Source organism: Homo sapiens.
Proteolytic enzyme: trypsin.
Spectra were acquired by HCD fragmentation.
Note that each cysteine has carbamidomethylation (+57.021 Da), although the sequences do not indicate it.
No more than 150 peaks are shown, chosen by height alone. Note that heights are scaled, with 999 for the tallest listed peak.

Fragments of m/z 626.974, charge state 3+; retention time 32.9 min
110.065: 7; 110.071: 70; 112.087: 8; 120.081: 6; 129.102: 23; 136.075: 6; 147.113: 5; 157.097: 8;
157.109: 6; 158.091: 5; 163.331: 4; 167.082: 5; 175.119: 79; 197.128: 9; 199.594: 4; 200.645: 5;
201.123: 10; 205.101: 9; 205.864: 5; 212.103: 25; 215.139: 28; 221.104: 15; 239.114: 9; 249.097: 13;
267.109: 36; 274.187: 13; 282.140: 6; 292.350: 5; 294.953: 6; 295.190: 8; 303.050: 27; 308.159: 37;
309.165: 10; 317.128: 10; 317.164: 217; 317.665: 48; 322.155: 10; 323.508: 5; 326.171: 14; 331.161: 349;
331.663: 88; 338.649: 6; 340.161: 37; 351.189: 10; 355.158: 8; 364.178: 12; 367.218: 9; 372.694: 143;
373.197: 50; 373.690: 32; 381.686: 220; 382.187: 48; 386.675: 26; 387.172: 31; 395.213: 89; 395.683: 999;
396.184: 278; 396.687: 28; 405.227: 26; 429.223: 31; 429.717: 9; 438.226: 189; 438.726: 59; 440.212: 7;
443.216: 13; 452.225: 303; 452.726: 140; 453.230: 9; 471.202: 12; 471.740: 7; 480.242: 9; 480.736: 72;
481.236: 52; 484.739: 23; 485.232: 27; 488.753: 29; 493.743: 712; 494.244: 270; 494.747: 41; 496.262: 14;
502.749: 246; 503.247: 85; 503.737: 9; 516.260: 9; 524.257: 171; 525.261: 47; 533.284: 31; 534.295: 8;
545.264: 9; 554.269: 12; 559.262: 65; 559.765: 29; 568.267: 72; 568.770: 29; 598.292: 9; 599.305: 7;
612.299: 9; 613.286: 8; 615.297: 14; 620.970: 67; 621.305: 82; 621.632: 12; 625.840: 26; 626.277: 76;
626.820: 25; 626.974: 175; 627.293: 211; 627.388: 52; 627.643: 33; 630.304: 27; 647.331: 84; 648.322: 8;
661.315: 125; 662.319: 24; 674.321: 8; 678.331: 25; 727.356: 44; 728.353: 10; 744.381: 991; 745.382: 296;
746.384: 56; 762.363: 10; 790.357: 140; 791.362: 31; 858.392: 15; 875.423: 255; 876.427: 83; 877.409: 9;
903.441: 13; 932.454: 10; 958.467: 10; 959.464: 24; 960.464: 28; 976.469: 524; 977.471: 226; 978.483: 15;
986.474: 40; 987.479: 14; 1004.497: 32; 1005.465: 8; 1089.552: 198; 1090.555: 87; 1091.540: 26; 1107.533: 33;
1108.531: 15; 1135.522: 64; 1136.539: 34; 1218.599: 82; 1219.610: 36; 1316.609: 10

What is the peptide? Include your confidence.
- RTHEHEITMPNQMVR, probability 99%

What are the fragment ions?
110.07 immonium H, 112.09 immonium R-NH3, 157.11 y1-H2O, 158.09 y1-NH3, 175.12 y1, 197.13 int IT-H2O, 212.10 int PN, 215.14 int IT, 221.10 int TH-H2O, 239.11 int TH, 249.10 int HE-H2O, 267.11 int HE, 274.19 y2, 322.16 b5-H2O++, 331.16 b5++, 331.66 b5++ M+1, 340.16 int PNQ, 364.18 y6-NH3++, 367.22 a3, 372.69 y6++, 373.20 y6++ M+1, 386.68 b6-H2O++, 387.17 b6-NH3++, 395.21 b3, 395.68 b6++, 396.18 b6++ M+1, 396.69 b6++ M+2, 405.23 y3, 443.22 b7-H2O++, 452.23 b7++, 452.73 b7++ M+1, 453.23 b7++ M+2, 471.20 int MPNQ, 493.74 b8-H2O++, 494.24 b8-H2O++ M+1, 494.75 b8-H2O++ M+2, 496.26 a4, 502.75 b8++, 503.25 b8++ M+1, 516.26 y4-NH3, 524.26 b4, 525.26 b4 M+1, 533.28 y4, 559.26 b9-H2O++, 559.77 b9-H2O++ M+1, 568.27 b9++, 568.77 b9++ M+1, 620.97 prec-H2O+++, 621.31 prec-H2O+++ M+1, 626.97 prec+++, 630.30 y5-NH3, 647.33 y5, 661.32 b5, 662.32 b5 M+1, 678.33 y11++, 727.36 y6-NH3, 728.35 y6-NH3 M+1, 744.38 y6, 745.38 y6 M+1, 746.38 y6 M+2, 762.36 a6, 790.36 b6, 791.36 b6 M+1, 858.39 y7-NH3, 875.42 y7, 876.43 y7 M+1, 903.44 b7, 958.47 y8-H2O, 976.47 y8, 977.47 y8 M+1, 978.48 y8 M+2, 986.47 b8-H2O, 987.48 b8-H2O M+1, 1004.50 b8, 1089.55 y9, 1090.56 y9 M+1, 1107.53 a9, 1108.53 a9 M+1, 1135.52 b9, 1218.60 y10, 1219.61 y10 M+1

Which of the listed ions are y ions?
y1, y2, y3, y4, y5, y6, y7, y8, y9, y10 and y11.